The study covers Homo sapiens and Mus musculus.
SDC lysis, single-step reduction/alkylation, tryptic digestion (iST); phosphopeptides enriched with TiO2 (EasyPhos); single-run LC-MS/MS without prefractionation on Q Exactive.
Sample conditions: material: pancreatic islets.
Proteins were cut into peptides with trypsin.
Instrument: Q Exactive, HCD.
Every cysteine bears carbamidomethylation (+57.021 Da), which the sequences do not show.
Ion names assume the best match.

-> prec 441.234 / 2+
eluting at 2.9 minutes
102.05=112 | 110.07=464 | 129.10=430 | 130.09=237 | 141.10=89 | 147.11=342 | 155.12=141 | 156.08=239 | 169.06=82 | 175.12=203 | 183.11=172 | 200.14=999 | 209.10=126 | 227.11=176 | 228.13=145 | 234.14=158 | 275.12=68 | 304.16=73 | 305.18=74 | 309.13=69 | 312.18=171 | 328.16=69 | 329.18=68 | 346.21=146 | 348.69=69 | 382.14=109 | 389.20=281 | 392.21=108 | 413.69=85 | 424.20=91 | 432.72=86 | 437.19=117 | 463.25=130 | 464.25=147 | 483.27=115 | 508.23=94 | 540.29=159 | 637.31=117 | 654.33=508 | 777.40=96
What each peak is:
  147.11 y1
  346.21 y3
  483.27 y4
  540.29 y5
  654.33 y6
  228.13 b2
  129.10 y1-18
  130.09 y1-17
  329.18 y3-17
  637.31 y6-17
  200.14 a2
  432.72 parent-17^2+
  309.13 internal NGH
  437.19 internal NGHQ
  110.07 Imm-H
First choice: NINGHQAK
Match confidence: 0.99
Calculated mass: 880.4515 Da
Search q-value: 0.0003